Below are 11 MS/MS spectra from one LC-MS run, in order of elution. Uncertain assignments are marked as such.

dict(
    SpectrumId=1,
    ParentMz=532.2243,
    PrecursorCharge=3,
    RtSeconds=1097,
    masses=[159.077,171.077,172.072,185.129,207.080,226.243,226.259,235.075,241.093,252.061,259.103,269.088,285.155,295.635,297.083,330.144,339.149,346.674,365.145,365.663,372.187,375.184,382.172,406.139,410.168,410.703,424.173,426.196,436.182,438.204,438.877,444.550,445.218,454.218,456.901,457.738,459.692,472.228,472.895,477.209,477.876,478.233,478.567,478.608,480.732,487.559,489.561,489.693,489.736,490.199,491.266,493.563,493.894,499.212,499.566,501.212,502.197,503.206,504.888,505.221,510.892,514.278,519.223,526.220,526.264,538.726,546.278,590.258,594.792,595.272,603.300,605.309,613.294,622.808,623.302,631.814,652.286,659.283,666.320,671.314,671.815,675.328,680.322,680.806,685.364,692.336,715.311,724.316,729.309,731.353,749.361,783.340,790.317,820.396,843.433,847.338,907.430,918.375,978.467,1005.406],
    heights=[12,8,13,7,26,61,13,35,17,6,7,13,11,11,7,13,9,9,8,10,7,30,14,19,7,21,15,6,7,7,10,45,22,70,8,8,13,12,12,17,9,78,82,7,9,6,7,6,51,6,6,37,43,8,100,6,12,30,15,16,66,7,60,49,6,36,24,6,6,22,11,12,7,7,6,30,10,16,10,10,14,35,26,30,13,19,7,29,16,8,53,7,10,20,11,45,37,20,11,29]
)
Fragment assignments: 790.317 = y(6), 847.338 = y(7), 424.173 = y(7)++, 918.375 = y(8), 459.692 = y(8)++, 1005.406 = y(9), 503.206 = y(9)++, 538.726 = y(10)++, 595.272 = y(11)++, 652.286 = y(12)++, 680.806 = y(13)++, 724.316 = y(14)++, 235.075 = b(2), 406.139 = b(4), 519.223 = b(5), 590.258 = b(6), 491.266 = y(4)-H3PO4, 605.309 = y(5)-H3PO4, 692.336 = y(6)-H3PO4, 346.674 = y(6)-H3PO4++, 749.361 = y(7)-H3PO4, 783.340 = y(7)-CH4SO, 375.184 = y(7)-H3PO4++, 820.396 = y(8)-H3PO4, 410.703 = y(8)-H3PO4++, 907.430 = y(9)-H3PO4, 454.218 = y(9)-H3PO4++, 978.467 = y(10)-H3PO4, 489.736 = y(10)-H3PO4++, 546.278 = y(11)-H3PO4++, 603.300 = y(12)-H3PO4++, 631.814 = y(13)-H3PO4++, 675.328 = y(14)-H3PO4++, 715.311 = y(14)-H2O++, 171.077 = b(2)-CH4SO, 501.212 = b(5)-H2O, 502.197 = b(5)-NH3, 526.264 = b(6)-CH4SO, 613.294 = b(7)-CH4SO, 659.283 = b(7)-H2O, 207.080 = a(2), 499.566 = parent-H3PO4+++, 510.892 = parent-CH4SO+++, 526.220 = parent-H2O+++, 159.077 = int(AS), 172.072 = int(GN), 185.129 = int(LA), 241.093 = int(SGN-H2O), 259.103 = int(SGN), 285.155 = int(GNL), 372.187 = int(SGNL)
First choice: M[Oxidation]SGNLASAGSNS[Phospho]M[Oxidation]KK (very likely, 95%) or M[Oxidation]SGNLASAGS[Phospho]NSM[Oxidation]KK (long shot, 5%)
The doubt is over which residue is modified.
Modifications: oxidation on M1, phosphorylation on S12 and oxidation on M13; Error: -1.1 ppm; Intensity explained: 61%; Taxon: Arabidopsis thaliana; Stretches of unproven order: S10-K15

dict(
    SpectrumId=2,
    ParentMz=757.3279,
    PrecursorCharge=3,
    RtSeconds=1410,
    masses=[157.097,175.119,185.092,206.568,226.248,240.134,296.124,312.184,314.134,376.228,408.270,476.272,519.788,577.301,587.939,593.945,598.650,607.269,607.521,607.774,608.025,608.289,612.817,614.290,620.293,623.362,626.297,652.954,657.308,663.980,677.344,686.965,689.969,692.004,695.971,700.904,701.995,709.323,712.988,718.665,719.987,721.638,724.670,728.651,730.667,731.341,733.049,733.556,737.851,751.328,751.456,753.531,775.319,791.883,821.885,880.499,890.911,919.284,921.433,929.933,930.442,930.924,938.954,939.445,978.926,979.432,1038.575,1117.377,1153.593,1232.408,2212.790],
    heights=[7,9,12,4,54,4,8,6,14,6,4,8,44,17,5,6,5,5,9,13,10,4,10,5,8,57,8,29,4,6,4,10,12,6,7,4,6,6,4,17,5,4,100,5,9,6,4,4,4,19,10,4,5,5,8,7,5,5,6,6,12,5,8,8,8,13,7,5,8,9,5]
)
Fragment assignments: 175.119 = y(1), 623.362 = y(5), 312.184 = y(5)++, 751.456 = y(6), 376.228 = y(6)++, 880.499 = y(7), 476.272 = y(8)++, 1038.575 = y(9), 519.788 = y(9)++, 1153.593 = y(10), 577.301 = y(10)++, 612.817 = y(11)++, 677.344 = y(12)++, 978.926 = y(17)++, 652.954 = y(17)+++, 695.971 = y(18)+++, 185.092 = b(2), 314.134 = b(3), 1117.377 = b(10), 1232.408 = b(11), 929.933 = y(17)-H3PO4++, 296.124 = b(3)-H2O, 775.319 = b(15)-H3PO4++, 157.097 = a(2), 724.670 = parent-H3PO4+++, 751.328 = parent-H2O+++, 930.442 = y(17)-H3PO4++ M+1, 979.432 = y(17)++ M+1
First choice: SPEPHDSS[Phospho]EADSAEKPTHIR (toss-up, 55%) or SPEPHDS[Phospho]SEADSAEKPTHIR (toss-up, 45%)
The doubt is over which residue is modified.

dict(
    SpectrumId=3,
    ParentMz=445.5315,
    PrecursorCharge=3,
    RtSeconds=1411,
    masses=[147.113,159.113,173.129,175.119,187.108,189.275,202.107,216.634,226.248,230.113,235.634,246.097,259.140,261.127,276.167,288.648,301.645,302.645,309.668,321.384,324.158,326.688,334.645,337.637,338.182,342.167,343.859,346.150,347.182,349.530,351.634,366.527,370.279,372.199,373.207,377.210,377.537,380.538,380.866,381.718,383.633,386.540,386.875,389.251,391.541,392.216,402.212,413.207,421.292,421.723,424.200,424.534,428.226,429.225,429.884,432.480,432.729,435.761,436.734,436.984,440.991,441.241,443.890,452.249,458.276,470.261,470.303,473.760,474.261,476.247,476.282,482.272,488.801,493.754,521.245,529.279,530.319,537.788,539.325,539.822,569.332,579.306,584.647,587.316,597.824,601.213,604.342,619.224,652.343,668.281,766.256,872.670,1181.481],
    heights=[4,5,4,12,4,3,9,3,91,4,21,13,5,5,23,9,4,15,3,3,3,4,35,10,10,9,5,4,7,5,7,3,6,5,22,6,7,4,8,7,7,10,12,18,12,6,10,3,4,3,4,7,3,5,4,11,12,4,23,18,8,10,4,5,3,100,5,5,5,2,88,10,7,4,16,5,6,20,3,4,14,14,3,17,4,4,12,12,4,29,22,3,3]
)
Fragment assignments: 147.113 = y(1), 373.207 = y(3), 470.261 = y(4), 235.634 = y(4)++, 569.332 = y(5), 187.108 = b(2), 619.224 = b(6), 766.256 = b(7), 383.633 = b(7)++, 452.249 = y(4)-H2O, 276.167 = y(5)-H2O++, 521.245 = b(6)-H3PO4, 601.213 = b(6)-H2O, 261.127 = b(6)-H3PO4++, 668.281 = b(7)-H3PO4, 334.645 = b(7)-H3PO4++, 159.113 = a(2), 424.200 = parent-CH4SO+++, 324.158 = int(PPE)
First choice: SVHGS[Phospho]AM[Oxidation]VPPEK (toss-up, 60%) or S[Phospho]VHGSAM[Oxidation]VPPEK (toss-up, 40%)
The doubt is over which residue is modified.
Taxon: Arabidopsis thaliana

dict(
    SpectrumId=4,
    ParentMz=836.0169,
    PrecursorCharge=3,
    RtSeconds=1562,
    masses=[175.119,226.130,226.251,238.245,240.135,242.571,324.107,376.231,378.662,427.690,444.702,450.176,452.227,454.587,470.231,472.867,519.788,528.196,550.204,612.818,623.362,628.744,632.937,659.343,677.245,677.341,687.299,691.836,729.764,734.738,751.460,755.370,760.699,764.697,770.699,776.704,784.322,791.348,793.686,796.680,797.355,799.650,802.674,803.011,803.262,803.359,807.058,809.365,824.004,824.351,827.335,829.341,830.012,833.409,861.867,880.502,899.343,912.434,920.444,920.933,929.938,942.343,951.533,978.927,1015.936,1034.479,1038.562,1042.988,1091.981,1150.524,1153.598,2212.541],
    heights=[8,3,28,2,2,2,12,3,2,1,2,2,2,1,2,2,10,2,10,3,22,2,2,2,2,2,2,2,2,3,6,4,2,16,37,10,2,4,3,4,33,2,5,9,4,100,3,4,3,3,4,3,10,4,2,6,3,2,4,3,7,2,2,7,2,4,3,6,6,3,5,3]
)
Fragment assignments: 175.119 = y(1), 623.362 = y(5), 751.460 = y(6), 376.231 = y(6)++, 880.502 = y(7), 951.533 = y(8), 1038.562 = y(9), 519.788 = y(9)++, 1153.598 = y(10), 612.818 = y(11)++, 677.341 = y(12)++, 861.867 = y(15)++, 978.927 = y(17)++, 1091.981 = y(19)++, 324.107 = b(2), 550.204 = b(4), 784.322 = b(6), 899.343 = b(7), 450.176 = b(7)++, 734.738 = b(12)++, 942.343 = b(16)++, 755.370 = y(14)-H3PO4++, 929.938 = y(17)-H3PO4++, 1042.988 = y(19)-H3PO4++, 226.130 = b(2)-H3PO4, 452.227 = b(4)-H3PO4, 444.702 = b(8)-H3PO4++, 528.196 = b(9)-H3PO4++, 803.359 = parent-H3PO4+++, 830.012 = parent-H2O+++
First choice: RS[Phospho]PEPHDSS[Phospho]EADSAEKPTHIR (very likely, 90%) or RS[Phospho]PEPHDS[Phospho]SEADSAEKPTHIR (long shot, 10%)
The doubt is over which residue is modified.
Modifications: phosphorylation on S2 and phosphorylation on S9; Error: -1.4 ppm; Intensity explained: 53%; Stretches of unproven order: R1-S2, P3-E4, P5-H6, S8-S9, P17-I20

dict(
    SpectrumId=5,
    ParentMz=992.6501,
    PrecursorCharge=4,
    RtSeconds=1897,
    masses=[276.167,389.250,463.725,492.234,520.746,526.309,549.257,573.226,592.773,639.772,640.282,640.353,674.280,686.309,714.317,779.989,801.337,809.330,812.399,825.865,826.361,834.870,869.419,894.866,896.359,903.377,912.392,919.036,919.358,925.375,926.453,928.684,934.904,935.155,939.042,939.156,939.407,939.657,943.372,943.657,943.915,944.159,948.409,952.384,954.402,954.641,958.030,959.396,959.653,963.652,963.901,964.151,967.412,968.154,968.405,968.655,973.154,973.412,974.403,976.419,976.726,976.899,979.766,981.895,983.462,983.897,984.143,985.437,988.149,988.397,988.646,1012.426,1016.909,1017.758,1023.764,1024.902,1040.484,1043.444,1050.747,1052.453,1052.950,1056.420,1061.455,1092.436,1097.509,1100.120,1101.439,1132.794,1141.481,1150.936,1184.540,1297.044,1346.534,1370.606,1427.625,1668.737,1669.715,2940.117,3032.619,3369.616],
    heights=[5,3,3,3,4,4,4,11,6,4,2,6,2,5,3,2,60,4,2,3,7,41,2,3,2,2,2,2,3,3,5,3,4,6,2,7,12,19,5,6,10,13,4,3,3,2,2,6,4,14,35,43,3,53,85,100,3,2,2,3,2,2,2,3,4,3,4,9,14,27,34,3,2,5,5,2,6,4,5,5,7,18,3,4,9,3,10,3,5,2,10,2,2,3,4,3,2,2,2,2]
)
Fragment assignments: 276.167 = y(2), 389.250 = y(3), 526.309 = y(4), 640.353 = y(5), 812.399 = y(7), 869.419 = y(8), 463.725 = y(9)++, 983.462 = y(10), 492.234 = y(10)++, 1040.484 = y(11), 520.746 = y(11)++, 1097.509 = y(12), 549.257 = y(12)++, 1184.540 = y(13), 592.773 = y(13)++, 1370.606 = y(15), 1427.625 = y(16), 714.317 = y(16)++, 1668.737 = y(19), 834.870 = y(19)++, 925.375 = y(20)++, 1056.420 = y(32)+++, 573.226 = b(5), 686.309 = b(6), 801.337 = b(7), 1012.426 = b(9), 1141.481 = b(10), 639.772 = b(11)++, 894.866 = b(16)++, 952.384 = b(17)++, 928.684 = b(26)+++, 825.865 = y(19)-H2O++, 826.361 = y(19)-NH3++, 674.280 = b(12)-H3PO4++, 943.372 = b(17)-H2O++, 967.412 = b(18)-H3PO4++, 1101.439 = b(20)-H3PO4++, 968.154 = parent-H3PO4++++, 988.149 = parent-H2O++++, 988.397 = parent-NH3++++, 968.405 = parent-H3PO4++++ M+1, 968.655 = parent-H3PO4++++ M+2, 988.646 = parent-NH3++++ M+1
First choice: DRDADIDPNEHS[Phospho]SAGKDQST[Phospho]PGSGGESGGGGGGDNHITR (likely, 70%) or DRDADIDPNEHSS[Phospho]AGKDQST[Phospho]PGSGGESGGGGGGDNHITR (long shot, 15%) or DRDADIDPNEHS[Phospho]SAGKDQS[Phospho]TPGSGGESGGGGGGDNHITR (long shot, 5%)
The doubt is over which residue is modified.

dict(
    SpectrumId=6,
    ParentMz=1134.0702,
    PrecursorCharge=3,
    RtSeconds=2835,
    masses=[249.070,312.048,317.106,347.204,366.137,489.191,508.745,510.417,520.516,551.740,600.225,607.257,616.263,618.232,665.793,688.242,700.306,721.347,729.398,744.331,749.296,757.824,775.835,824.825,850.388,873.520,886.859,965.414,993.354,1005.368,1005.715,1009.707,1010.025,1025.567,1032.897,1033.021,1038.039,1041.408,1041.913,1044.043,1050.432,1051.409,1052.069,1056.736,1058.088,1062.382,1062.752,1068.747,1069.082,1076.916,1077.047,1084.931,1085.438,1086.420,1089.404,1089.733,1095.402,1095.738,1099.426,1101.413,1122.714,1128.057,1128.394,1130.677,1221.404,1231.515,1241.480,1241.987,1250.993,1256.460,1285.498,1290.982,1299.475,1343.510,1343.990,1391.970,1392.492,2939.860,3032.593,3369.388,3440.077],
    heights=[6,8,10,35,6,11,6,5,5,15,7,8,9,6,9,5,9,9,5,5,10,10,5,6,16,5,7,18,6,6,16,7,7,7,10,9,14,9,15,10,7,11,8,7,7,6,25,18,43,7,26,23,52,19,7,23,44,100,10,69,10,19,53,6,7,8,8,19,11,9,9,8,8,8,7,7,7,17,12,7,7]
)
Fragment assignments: 347.204 = y(3), 721.347 = y(7), 850.388 = y(8), 965.414 = y(9), 551.740 = y(10)++, 1231.515 = y(11), 616.263 = y(11)++, 665.793 = y(12)++, 749.296 = y(13)++, 993.354 = y(17)++, 1391.970 = y(24)++, 489.191 = b(5), 618.232 = b(6), 1221.404 = b(11), 1085.438 = y(10)-NH3, 607.257 = y(11)-H2O++, 700.306 = y(13)-H3PO4++, 757.824 = y(14)-H3PO4++, 886.859 = y(16)-H3PO4++, 1041.408 = y(19)-H3PO4++, 1299.475 = y(23)-H3PO4++, 600.225 = b(6)-H2O, 688.242 = b(7)-NH3, 1101.413 = parent-H3PO4+++, 1128.057 = parent-H2O+++, 1128.394 = parent-NH3+++, 317.106 = int(SND), 1041.913 = y(19)-H3PO4++ M+1
First choice: TASNDESSS[Phospho]FDGHDEEDS[Phospho]VEHDESTADTAR (toss-up, 55%) or TASNDESS[Phospho]SFDGHDEEDS[Phospho]VEHDESTADTAR (toss-up, 40%)
The doubt is over which residue is modified.

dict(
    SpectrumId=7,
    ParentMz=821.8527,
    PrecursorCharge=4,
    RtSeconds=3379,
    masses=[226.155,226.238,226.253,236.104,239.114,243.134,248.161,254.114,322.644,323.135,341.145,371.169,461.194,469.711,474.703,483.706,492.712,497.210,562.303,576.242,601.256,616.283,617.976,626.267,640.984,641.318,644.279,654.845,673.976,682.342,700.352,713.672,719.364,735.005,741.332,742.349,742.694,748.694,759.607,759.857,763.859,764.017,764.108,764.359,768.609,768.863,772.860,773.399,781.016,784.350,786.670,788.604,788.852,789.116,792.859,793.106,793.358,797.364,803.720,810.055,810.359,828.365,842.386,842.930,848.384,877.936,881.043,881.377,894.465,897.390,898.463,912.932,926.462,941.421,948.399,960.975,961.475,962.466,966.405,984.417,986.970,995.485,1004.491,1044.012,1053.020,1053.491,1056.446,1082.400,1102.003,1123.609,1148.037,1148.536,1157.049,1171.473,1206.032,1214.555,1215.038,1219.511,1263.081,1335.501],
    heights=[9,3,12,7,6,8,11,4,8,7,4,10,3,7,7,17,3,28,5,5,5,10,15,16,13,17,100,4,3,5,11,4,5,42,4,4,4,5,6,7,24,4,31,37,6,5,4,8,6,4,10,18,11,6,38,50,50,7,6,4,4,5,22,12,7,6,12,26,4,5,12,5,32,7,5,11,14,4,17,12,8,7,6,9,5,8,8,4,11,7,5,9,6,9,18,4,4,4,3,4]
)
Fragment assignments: 248.161 = y(2), 700.352 = y(6), 1123.609 = y(10), 562.303 = y(10)++, 654.845 = y(12)++, 719.364 = y(13)++, 877.936 = y(16)++, 926.462 = y(17)++, 617.976 = y(17)+++, 1102.003 = y(20)++, 735.005 = y(20)+++, 881.043 = y(24)+++, 239.114 = b(2), 497.210 = b(5), 644.279 = b(6), 322.644 = b(6)++, 741.332 = b(7), 371.169 = b(7)++, 828.365 = b(8), 1082.400 = b(10), 682.342 = y(6)-H2O, 894.465 = y(17)-CH4SO++, 960.975 = y(18)-H3PO4++, 1004.491 = y(19)-H3PO4++, 1053.020 = y(20)-H3PO4++, 626.267 = b(6)-H2O, 810.359 = b(8)-H2O, 897.390 = b(9)-H2O, 984.417 = b(10)-H3PO4, 492.712 = b(10)-H3PO4++, 1335.501 = b(13)-H3PO4, 616.283 = a(6), 797.364 = parent-H3PO4++++, 881.377 = y(24)+++ M+1, 961.475 = y(18)-H3PO4++ M+1
First choice: HTSNGFPSSS[Phospho]PSS[Phospho]PAVM[Oxidation]EGQPKPTPPEETK (toss-up, 55%) or HTSNGFPSS[Phospho]SPSS[Phospho]PAVM[Oxidation]EGQPKPTPPEETK (long shot, 35%)
The doubt is over which residue is modified.

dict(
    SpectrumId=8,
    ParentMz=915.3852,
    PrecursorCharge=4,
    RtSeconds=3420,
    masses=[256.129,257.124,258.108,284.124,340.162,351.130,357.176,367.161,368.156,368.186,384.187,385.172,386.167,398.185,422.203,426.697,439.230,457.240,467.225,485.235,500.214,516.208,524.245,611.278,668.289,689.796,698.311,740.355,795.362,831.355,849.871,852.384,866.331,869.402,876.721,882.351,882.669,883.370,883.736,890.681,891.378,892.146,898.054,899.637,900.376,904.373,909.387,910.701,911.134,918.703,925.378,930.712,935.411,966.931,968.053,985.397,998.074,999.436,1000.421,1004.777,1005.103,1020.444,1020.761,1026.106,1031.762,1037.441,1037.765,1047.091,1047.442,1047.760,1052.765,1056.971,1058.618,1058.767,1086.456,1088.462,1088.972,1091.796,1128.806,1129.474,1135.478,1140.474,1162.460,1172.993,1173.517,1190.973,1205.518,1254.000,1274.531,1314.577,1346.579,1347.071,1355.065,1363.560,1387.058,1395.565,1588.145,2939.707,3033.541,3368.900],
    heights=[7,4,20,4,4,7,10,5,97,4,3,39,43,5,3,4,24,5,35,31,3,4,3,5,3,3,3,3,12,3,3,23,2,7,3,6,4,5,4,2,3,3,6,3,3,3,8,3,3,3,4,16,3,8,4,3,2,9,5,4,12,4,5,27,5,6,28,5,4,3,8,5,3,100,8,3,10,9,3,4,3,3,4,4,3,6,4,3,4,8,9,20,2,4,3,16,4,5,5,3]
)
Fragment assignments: 524.245 = y(4), 611.278 = y(5), 698.311 = y(6), 795.362 = y(7), 398.185 = y(7)++, 852.384 = y(8), 426.697 = y(8)++, 500.214 = y(9)++, 1086.456 = y(10), 1274.531 = y(12), 849.871 = y(16)++, 966.931 = y(18)++, 1088.972 = y(20)++, 1254.000 = y(22)++, 1395.565 = y(25)++, 930.712 = y(25)+++, 1058.767 = y(29)+++, 1091.796 = y(30)+++, 258.108 = b(2), 386.167 = b(3), 485.235 = b(4), 740.355 = b(7), 869.402 = b(8), 1056.971 = y(20)-CH4SO++, 1346.579 = y(25)-H3PO4++, 1363.560 = y(25)-CH4SO++, 1387.058 = y(25)-NH3++, 368.156 = b(3)-H2O, 467.225 = b(4)-H2O, 457.240 = a(4), 911.134 = parent-NH3++++, 256.129 = int(PSA), 257.124 = int(QQ), 284.124 = int(EPG), 385.172 = int(PSAE), 1347.071 = y(25)-H3PO4++ M+1
First choice: EQQVPSAEPGEYS[Phospho]PM[Oxidation]PHHSSLSTSM[Oxidation]GPSSYEGR (near certain, 98%)
Modifications: phosphorylation on S13, oxidation on M15 and oxidation on M25; Error: +2.5 ppm; Intensity explained: 63%; Stretches of unproven order: E1-Q2, P5-A7, P9-E11, Y12-S13, P14-M15, P16-H17, H18-L21, S22-T23, Y30-R33

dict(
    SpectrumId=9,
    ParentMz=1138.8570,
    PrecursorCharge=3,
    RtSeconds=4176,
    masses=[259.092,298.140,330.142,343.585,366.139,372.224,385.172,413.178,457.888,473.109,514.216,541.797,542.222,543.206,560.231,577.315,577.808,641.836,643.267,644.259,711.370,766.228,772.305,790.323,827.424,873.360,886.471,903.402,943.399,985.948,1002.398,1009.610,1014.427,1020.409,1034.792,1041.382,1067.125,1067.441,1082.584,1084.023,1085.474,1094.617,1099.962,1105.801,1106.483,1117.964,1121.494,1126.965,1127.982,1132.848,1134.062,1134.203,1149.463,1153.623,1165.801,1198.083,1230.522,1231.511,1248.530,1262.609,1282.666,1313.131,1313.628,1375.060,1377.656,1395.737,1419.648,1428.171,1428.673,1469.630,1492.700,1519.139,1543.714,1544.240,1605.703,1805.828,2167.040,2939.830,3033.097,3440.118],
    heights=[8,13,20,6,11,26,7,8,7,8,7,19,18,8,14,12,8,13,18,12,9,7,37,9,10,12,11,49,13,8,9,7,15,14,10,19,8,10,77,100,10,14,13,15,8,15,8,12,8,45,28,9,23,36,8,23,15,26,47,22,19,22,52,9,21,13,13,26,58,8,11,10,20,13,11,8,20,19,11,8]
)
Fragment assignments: 372.224 = y(3), 886.471 = y(7), 1082.584 = y(9), 541.797 = y(9)++, 1153.623 = y(10), 577.315 = y(10)++, 1282.666 = y(11), 641.836 = y(11)++, 1395.737 = y(12), 827.424 = y(14)++, 2167.040 = y(19), 1084.023 = y(19)++, 1198.083 = y(21)++, 1262.609 = y(22)++, 1313.131 = y(23)++, 1377.656 = y(24)++, 1428.171 = y(25)++, 1492.700 = y(26)++, 330.142 = b(4), 560.231 = b(6), 790.323 = b(8), 1020.409 = b(10), 1149.463 = b(11), 1248.530 = b(12), 1419.648 = y(25)-NH3++, 413.178 = b(5)-H2O, 542.222 = b(6)-H2O, 543.206 = b(6)-NH3, 643.267 = b(7)-H2O, 644.259 = b(7)-NH3, 772.305 = b(8)-H2O, 873.360 = b(9)-H2O, 1002.398 = b(10)-H2O, 1230.522 = b(12)-H2O, 1231.511 = b(12)-NH3, 1132.848 = parent-H2O+++, 259.092 = int(EE), 298.140 = int(PEA), 385.172 = int(PEAS), 514.216 = int(PEASE), 711.370 = int(PVQEEK), 1313.628 = y(23)++ M+1, 1428.673 = y(25)++ M+1
First choice: TGGNTETETEEVPEASEEEIEAPVQEEKPQK (near certain, 99%)
Modifications: none; Error: +0.3 ppm; Intensity explained: 69%; Stretches of unproven order: T1-N4, P13-E17, P23-V24, Q25-K28, P29-K31

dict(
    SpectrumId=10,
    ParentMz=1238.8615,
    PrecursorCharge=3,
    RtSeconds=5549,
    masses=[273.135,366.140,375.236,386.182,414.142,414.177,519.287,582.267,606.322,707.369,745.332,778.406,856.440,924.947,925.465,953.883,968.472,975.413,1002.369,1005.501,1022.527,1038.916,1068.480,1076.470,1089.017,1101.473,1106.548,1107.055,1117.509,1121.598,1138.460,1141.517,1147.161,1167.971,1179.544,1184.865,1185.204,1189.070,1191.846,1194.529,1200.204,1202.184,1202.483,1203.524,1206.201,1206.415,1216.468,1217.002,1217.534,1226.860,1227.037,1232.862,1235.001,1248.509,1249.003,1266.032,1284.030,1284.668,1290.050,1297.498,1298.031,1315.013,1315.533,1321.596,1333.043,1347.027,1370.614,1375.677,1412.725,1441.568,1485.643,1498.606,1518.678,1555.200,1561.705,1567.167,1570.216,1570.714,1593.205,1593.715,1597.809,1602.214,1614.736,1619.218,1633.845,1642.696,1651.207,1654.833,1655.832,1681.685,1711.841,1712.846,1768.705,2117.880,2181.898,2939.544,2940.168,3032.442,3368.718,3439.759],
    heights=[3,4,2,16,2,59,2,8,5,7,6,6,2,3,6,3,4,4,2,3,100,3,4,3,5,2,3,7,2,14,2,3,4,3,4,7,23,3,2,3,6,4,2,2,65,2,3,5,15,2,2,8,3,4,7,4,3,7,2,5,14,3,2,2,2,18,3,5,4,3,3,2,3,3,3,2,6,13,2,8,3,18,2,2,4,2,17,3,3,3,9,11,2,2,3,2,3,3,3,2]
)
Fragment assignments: 375.236 = y(3), 519.287 = y(5), 606.322 = y(6), 707.369 = y(7), 778.406 = y(8), 925.465 = y(9), 1022.527 = y(10), 1121.598 = y(11), 1284.668 = y(12), 1412.725 = y(13), 1597.809 = y(15), 1654.833 = y(16), 1711.841 = y(17), 924.947 = y(18)++, 968.472 = y(19)++, 1485.643 = y(29)++, 1567.167 = y(30)++, 1651.207 = y(32)++, 414.177 = b(3), 582.267 = b(5), 745.332 = b(6), 975.413 = b(8), 1076.470 = b(9), 1441.568 = b(12), 1498.606 = b(13), 1002.369 = b(18)++, 1297.498 = b(24)++, 1347.027 = b(25)++, 1005.501 = y(10)-NH3, 1321.596 = y(27)-H3PO4++, 1602.214 = y(32)-H3PO4++, 1642.696 = y(32)-NH3++, 1681.685 = b(16)-H3PO4, 1768.705 = b(17)-H3PO4, 1038.916 = b(21)-H3PO4++, 1248.509 = b(24)-H3PO4++, 1298.031 = b(25)-H3PO4++, 386.182 = a(3), 1206.201 = parent-H3PO4+++, 1217.534 = parent-CH4SO+++, 1232.862 = parent-H2O+++, 1249.003 = b(24)-H3PO4++ M+1, 1655.832 = y(16) M+1, 1712.846 = y(17) M+1
First choice: [Acetyl]-AYHPAYTETM[Oxidation]SMGGGS[Phospho]SHGGGQQYVPFATSSGSLR (toss-up, 50%) or [Acetyl]-AYHPAYTETMSM[Oxidation]GGGS[Phospho]SHGGGQQYVPFATSSGSLR (toss-up, 40%)
The doubt is over which residue is modified.

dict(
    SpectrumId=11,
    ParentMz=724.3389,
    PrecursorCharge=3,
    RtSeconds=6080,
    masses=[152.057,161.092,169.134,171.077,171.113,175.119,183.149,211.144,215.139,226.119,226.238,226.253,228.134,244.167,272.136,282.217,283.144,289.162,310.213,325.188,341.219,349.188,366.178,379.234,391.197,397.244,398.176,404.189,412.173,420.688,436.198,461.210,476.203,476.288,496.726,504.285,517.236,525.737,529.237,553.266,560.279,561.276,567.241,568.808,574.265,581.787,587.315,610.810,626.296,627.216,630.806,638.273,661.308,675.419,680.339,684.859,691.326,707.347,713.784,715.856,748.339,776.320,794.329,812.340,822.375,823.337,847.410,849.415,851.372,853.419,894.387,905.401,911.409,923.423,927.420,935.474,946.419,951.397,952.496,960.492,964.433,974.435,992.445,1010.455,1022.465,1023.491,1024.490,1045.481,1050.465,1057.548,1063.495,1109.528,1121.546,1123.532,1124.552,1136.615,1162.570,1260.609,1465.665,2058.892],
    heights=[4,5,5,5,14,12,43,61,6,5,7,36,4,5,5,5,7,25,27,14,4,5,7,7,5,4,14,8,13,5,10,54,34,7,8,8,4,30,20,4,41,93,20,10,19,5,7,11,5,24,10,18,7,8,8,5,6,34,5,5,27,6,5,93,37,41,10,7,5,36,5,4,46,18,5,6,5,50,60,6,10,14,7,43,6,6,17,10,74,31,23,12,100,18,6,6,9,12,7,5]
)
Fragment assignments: 175.119 = y(1), 289.162 = y(2), 436.198 = y(3), 567.241 = y(4), 638.273 = y(5), 812.340 = y(7), 911.409 = y(8), 1024.490 = y(9), 1121.546 = y(10), 561.276 = y(10)++, 610.810 = y(11)++, 627.216 = b(5), 823.337 = b(7), 951.397 = b(8), 1050.465 = b(9), 1260.609 = b(11), 272.136 = y(2)-NH3, 661.308 = y(6)-CH4SO, 748.339 = y(7)-CH4SO, 794.329 = y(7)-H2O, 847.410 = y(8)-CH4SO, 894.387 = y(8)-NH3, 960.492 = y(9)-CH4SO, 1057.548 = y(10)-CH4SO, 715.856 = y(13)-NH3++, 529.237 = b(5)-H3PO4, 626.296 = b(6)-H3PO4, 853.419 = b(8)-H3PO4, 952.496 = b(9)-H3PO4, 1022.465 = a(9), 183.149 = int(PL-CO), 211.144 = int(PL), 226.119 = int(PQ), 228.134 = int(VQ), 310.213 = int(VPL), 325.188 = int(PVQ), 397.244 = int(PLVS)
First choice: YPQS[Phospho]APVQVPLVSSAMM[Oxidation]NR (likely, 70%) or Y[Phospho]PQSAPVQVPLVSSAMM[Oxidation]NR (long shot, 25%)
The doubt is over which residue is modified.

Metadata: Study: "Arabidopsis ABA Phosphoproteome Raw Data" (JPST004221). Biological source: Arabidopsis thaliana. Conditions of this sample: strain: Col-0; genotype: wild type; material: root; treatment: abscisic acid (ABA); dose: 50 µM; time: 0 min; extract: phosphopeptide enrichment (HAMMOC). Proteins were proteolysed with trypsin. For these measurements the instrument was Q Exactive and fragmentation was done by HCD.